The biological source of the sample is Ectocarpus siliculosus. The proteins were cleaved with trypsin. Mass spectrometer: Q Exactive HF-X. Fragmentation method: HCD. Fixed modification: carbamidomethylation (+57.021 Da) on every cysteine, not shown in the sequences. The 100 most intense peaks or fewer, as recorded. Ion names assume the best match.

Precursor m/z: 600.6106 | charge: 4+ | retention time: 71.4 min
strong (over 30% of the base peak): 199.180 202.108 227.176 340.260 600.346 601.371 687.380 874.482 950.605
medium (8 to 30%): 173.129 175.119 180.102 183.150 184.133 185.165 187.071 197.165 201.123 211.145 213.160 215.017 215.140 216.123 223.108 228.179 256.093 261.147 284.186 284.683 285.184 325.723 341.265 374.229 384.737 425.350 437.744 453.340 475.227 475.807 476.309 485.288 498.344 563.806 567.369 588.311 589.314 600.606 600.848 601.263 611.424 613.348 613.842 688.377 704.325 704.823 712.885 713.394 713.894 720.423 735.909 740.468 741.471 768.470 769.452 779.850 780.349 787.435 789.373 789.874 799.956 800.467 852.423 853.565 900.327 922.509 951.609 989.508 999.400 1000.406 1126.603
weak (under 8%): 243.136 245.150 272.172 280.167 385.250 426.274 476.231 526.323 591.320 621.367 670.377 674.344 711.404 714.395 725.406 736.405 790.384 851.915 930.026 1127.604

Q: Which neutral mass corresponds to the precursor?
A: It comes to 2398.413 Da, via (m/z − 1.00728) × 4.

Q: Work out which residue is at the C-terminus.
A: Arginine, symbol R.

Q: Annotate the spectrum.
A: 175.119 = y1, 272.172 = y2, 385.250 = y3, 475.807 = y8 2+, 476.309 = y8 2+ M+1, 498.344 = y4, 600.606 = parent 4+, 611.424 = y5, 621.367 = y11 2+, 725.406 = b13 2+, 735.909 = y13 2+, 736.405 = y13 2+ M+1, 740.468 = y6, 741.471 = y6 M+1, 799.956 = y14 2+, 853.565 = y7, 930.026 = y16 2+, 950.605 = y8, 951.609 = y8 M+1

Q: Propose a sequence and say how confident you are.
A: KIISVFLKDNPGHPLELILPR, probability 99%